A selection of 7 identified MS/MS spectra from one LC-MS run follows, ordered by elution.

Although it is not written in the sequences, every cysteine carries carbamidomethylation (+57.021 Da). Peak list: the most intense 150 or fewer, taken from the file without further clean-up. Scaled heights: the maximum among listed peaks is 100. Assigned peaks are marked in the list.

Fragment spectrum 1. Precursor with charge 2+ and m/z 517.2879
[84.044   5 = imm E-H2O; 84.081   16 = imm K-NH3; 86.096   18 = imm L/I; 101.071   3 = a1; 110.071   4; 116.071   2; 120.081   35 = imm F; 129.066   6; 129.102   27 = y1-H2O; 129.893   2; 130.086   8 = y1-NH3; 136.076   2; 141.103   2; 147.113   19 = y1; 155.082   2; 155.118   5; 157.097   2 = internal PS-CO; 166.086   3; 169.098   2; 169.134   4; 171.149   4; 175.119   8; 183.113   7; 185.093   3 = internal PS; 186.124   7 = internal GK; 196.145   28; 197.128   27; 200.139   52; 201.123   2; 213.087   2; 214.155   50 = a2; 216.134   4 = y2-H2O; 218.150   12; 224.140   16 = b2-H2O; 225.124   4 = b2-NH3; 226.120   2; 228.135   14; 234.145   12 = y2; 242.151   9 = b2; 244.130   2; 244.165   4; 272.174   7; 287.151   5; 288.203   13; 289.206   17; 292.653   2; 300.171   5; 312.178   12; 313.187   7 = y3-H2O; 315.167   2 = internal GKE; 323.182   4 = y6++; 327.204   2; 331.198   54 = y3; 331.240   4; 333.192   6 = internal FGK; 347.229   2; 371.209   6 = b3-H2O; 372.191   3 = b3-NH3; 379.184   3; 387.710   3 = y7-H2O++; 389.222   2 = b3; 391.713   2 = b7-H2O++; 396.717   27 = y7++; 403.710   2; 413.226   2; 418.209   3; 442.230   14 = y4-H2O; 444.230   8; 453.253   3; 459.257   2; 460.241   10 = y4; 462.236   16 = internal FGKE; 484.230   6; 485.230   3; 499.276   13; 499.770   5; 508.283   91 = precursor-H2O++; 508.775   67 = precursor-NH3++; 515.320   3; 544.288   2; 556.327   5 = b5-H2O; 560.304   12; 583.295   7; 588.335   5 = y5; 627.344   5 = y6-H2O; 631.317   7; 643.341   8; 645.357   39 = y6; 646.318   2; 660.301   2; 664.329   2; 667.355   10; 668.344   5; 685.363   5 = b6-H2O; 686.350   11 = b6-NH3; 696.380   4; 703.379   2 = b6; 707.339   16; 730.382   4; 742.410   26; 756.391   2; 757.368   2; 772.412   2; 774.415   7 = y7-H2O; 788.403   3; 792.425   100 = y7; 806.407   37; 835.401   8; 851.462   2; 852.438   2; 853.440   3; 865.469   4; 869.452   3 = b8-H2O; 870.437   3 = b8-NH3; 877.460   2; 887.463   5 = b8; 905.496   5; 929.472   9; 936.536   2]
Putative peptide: QIFGKEPSK - high, 99%
Another precursor seems to contribute: DKKPDTPALVGDHR, 3+, precursor 516.94. Ions: y1 175.119, b2 244.130, y2 312.178, y4 484.230, y5 583.295, y6 696.380, b8 853.440

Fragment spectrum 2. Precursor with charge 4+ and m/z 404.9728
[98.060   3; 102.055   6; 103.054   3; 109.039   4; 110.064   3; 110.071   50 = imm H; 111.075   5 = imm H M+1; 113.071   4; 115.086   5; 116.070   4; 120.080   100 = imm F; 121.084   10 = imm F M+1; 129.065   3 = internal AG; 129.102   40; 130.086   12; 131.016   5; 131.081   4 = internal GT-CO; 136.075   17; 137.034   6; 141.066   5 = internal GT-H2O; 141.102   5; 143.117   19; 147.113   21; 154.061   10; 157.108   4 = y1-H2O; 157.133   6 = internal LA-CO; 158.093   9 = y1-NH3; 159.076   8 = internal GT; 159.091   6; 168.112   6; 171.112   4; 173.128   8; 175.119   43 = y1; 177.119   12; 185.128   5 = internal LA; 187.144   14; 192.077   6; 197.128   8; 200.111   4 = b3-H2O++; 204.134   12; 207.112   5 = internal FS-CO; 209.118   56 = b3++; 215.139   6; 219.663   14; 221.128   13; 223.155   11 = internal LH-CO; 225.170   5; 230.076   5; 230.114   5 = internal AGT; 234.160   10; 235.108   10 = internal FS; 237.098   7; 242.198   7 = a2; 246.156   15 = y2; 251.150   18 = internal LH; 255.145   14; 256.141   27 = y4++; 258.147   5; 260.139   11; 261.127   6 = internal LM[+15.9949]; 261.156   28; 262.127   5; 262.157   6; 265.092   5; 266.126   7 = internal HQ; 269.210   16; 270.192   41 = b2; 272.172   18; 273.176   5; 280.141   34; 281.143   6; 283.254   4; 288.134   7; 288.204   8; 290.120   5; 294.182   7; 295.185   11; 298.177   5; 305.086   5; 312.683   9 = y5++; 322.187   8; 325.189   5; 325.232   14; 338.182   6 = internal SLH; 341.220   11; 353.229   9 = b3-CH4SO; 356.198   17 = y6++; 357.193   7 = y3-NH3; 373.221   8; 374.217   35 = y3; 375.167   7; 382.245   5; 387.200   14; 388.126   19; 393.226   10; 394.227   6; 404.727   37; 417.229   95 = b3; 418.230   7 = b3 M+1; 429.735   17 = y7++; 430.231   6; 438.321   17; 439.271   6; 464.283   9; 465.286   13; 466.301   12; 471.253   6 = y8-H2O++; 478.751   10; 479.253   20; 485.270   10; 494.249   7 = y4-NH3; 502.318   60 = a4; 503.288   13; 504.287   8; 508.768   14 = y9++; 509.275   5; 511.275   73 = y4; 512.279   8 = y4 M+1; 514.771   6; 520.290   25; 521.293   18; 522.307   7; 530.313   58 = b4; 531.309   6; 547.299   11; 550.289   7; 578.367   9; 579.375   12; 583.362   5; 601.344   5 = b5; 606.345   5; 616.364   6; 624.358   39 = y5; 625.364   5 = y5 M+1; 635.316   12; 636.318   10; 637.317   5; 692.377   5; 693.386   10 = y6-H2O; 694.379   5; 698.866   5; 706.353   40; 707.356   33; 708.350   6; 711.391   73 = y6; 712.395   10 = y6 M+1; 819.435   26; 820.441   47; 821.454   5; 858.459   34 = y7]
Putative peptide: RLM[+15.9949]LAGTFSLHQAR - high, 99%

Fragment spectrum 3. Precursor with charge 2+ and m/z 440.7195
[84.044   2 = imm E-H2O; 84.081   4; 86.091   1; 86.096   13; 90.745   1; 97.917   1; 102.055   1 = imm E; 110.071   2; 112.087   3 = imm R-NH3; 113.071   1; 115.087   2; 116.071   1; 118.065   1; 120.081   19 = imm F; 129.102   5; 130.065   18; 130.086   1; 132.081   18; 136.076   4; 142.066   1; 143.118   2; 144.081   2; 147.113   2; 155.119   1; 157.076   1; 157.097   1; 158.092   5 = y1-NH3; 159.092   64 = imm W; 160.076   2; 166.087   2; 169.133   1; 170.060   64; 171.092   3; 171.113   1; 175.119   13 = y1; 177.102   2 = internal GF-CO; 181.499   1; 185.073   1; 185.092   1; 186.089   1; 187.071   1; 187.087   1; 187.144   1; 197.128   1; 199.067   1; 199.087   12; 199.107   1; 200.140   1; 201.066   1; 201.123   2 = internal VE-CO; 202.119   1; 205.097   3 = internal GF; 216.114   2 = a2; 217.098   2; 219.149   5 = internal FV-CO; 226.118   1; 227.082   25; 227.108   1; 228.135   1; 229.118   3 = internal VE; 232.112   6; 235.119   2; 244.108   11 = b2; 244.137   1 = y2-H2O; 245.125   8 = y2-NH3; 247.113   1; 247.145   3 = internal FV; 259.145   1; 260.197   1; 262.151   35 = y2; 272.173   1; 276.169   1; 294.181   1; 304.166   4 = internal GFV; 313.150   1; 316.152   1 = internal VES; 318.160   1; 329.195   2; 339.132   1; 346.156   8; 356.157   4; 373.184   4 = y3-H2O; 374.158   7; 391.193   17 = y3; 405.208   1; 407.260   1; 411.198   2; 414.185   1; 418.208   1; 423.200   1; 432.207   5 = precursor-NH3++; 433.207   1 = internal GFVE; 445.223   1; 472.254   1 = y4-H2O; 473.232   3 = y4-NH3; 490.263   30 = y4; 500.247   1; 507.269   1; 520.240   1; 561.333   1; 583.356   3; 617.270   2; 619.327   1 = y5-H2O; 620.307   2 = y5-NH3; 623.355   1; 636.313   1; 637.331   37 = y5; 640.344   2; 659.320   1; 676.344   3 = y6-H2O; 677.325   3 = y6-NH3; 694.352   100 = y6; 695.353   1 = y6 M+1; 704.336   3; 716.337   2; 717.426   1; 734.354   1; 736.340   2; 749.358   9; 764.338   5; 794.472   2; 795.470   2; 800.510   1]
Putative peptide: WGFVESR - high, 99%

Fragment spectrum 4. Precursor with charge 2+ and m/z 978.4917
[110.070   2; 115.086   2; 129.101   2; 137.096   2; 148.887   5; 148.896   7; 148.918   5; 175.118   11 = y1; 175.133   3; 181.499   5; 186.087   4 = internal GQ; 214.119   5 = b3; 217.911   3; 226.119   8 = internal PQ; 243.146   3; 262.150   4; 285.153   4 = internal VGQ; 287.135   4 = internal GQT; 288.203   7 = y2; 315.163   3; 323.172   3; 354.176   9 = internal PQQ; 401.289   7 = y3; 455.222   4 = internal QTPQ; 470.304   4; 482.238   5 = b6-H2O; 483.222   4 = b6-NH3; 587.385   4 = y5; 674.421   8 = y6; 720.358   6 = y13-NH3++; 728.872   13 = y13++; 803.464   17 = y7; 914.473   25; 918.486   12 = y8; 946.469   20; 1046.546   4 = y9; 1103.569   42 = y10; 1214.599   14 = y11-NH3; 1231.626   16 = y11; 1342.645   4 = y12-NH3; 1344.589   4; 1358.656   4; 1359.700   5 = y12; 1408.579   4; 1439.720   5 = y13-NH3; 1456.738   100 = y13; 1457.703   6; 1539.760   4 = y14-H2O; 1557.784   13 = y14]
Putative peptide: GGVGQTPQQGQDESSVLLR - high, 99%

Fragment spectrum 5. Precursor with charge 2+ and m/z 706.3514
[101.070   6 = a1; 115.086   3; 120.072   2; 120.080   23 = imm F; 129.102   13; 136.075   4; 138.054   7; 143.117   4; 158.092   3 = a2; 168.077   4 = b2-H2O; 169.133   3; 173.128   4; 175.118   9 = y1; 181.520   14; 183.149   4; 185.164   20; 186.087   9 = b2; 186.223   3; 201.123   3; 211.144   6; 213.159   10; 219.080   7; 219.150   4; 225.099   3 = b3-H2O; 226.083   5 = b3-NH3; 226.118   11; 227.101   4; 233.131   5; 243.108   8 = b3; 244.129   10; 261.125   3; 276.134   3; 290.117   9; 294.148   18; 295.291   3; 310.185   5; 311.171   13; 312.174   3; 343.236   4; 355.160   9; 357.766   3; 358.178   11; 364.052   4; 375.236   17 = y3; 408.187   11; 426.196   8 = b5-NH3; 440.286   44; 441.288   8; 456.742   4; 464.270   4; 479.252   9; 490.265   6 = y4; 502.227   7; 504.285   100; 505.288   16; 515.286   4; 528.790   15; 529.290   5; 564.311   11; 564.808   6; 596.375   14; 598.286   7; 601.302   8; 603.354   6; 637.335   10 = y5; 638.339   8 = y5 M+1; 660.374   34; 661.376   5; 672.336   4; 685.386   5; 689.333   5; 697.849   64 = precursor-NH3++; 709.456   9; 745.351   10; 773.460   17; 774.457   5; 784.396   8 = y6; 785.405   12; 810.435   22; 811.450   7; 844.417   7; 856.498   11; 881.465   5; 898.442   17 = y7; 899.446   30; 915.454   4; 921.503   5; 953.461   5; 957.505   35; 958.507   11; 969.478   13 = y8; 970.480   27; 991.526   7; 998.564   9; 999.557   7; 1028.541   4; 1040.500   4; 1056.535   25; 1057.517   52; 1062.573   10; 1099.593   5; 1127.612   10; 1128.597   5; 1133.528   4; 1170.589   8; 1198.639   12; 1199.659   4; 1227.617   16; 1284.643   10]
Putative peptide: QGGLSANFFDSIR - high, 99%
Another precursor seems to contribute: LVDKPEQFVAAM[+15.9949]LGVPLM[+15.9949]K, 3+, precursor 706.72. Ions: b2 213.159, y2 294.148, y4 504.285, y5 603.354, y6 660.374, y7 773.460, b7 810.435, b8 957.505, y9 991.526, y10 1062.573, b10 1127.612, b11 1198.639

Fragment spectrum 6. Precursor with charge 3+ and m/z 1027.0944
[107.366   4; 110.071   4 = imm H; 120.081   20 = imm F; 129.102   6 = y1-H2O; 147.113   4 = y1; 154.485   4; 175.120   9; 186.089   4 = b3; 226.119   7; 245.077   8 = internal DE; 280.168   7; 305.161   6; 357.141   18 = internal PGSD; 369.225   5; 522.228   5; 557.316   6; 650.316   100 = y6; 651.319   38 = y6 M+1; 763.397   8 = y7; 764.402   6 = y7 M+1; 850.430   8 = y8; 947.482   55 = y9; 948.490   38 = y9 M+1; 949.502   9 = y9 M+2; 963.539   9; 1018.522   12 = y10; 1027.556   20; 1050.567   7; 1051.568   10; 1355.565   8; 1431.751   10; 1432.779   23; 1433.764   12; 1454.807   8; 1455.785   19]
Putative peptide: AGGFDESVCHFFSTDEDCAPSLPGSDFK - fairly high, 90%

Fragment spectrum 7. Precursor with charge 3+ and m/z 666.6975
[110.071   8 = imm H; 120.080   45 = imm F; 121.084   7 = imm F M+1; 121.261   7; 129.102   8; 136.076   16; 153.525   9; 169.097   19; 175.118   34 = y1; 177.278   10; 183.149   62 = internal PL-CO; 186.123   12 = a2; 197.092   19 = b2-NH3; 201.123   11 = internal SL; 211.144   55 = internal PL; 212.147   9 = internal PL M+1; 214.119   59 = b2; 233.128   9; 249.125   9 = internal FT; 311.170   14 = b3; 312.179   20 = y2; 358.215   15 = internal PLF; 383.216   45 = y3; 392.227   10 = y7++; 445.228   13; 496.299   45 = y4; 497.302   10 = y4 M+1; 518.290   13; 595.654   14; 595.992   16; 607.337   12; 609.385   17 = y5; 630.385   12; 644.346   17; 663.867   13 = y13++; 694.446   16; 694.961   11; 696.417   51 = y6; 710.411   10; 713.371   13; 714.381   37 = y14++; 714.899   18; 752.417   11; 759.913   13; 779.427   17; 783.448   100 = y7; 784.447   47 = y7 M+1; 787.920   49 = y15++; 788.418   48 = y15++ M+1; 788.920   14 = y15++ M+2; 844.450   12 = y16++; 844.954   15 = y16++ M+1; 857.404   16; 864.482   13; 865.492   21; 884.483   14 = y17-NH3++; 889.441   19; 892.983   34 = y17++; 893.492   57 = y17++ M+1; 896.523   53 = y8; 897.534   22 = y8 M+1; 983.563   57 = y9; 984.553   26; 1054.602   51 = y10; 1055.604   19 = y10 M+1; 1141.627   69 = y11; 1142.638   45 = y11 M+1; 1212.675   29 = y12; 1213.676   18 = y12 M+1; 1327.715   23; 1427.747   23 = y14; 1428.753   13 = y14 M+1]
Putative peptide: VNPLFTNASASLSSLLAHR - high, 99%

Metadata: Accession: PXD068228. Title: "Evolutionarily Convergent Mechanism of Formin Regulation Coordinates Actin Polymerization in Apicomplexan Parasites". The sample under study is from Toxoplasma gondii ME49. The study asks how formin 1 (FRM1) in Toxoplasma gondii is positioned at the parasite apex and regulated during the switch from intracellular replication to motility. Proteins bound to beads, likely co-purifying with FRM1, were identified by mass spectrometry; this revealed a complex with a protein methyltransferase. Experimental condition: strain: ME49; extract: in-gel tryptic digest. Proteolysis was carried out with trypsin. Acquisition instrument: Orbitrap Eclipse.